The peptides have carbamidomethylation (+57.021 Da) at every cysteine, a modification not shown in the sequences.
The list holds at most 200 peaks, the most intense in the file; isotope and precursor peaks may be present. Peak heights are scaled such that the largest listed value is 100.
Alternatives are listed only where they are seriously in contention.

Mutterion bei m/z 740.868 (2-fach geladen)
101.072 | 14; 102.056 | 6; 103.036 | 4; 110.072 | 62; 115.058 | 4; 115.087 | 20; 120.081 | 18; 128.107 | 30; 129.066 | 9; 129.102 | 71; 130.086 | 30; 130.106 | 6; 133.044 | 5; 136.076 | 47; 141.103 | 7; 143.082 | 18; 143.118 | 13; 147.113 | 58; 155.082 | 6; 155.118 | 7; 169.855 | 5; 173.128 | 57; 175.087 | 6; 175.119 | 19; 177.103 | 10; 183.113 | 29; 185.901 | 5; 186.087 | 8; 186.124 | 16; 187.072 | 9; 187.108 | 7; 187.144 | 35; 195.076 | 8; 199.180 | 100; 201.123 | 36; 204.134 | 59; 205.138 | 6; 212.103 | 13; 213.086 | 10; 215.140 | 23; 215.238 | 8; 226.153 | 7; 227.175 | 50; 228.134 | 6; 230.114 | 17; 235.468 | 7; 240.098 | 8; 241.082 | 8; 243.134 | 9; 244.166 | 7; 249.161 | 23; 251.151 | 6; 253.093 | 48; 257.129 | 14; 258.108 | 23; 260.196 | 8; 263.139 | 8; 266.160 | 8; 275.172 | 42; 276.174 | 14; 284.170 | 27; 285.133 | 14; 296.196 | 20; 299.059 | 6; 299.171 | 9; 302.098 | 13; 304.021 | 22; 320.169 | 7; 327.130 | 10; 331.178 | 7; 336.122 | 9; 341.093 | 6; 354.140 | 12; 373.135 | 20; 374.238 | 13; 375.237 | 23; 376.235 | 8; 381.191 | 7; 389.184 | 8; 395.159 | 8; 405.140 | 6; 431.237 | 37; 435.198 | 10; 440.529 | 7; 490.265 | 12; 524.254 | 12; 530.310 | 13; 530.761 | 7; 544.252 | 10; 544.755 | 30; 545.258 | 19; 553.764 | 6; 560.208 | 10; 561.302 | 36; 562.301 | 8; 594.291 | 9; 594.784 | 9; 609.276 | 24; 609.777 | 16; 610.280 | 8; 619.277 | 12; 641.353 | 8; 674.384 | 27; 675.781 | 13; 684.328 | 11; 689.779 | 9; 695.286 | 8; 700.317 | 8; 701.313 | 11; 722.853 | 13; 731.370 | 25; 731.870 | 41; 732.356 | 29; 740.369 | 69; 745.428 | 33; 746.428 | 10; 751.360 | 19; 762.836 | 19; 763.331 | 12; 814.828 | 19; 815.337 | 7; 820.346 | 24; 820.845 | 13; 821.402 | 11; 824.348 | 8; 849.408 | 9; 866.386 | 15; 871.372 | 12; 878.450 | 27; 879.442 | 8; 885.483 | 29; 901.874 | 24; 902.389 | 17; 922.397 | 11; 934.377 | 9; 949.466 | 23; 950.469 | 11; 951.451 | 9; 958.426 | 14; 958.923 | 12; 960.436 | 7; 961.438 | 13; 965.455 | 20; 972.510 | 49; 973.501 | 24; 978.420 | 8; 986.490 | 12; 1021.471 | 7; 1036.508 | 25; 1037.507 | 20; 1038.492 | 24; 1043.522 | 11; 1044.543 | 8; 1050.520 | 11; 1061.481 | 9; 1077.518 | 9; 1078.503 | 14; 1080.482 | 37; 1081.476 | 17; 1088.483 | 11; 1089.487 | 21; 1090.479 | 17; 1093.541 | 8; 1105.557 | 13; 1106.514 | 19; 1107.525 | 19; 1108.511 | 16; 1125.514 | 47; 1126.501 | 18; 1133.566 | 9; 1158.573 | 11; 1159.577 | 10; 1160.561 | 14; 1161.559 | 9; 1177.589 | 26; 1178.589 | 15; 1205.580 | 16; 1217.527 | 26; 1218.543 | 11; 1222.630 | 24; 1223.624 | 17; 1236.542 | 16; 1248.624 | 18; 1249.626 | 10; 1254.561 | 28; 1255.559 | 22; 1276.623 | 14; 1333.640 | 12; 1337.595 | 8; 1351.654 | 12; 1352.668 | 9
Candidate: LLESCGYQVFHK
Confidence: firm, 99%
Elemental formula: C67H101N17O19S; Theoretical neutral mass: 1479.7180 Da; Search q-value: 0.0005; From protein: Cytosine-specific methyltransferase (dcm, A0AAI8QFL3); Taxon: Helicobacter cinaedi
Explained peaks: 199.180: a2, 129.102: y1-H2O, 110.072: immonium H, 147.113: y1, 227.175: b2, 1125.514: y9, 136.076: immonium Y, 731.870: prec-H2O++, 431.237: y3, 130.086: y1-NH3, 732.356: prec-NH3++, 1254.561: y10, 878.450: y7, 284.170: y2, 1038.492: y8, 1255.559: y10 isotope, 1107.525: y9-H2O, 120.081: immonium F, 1236.542: y10-H2O, 101.072: immonium Q, 530.310: y4, 619.277: y10-NH3++, 684.328: y11++, 266.160: y2-H2O, 641.353: y5-NH3, 1021.471: y8-NH3, 102.056: immonium E, 130.106: y1-H2O isotope, 133.044: immonium C(cam)

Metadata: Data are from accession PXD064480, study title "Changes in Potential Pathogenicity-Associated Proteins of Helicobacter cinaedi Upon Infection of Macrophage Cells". Sample source (organism): Helicobacter cinaedi CCUG 18818 = ATCC BAA-847. Experimental condition: strain: ATCC BAA-847. The protease here was trypsin. Tandem mass spectra were obtained on Q Exactive HF.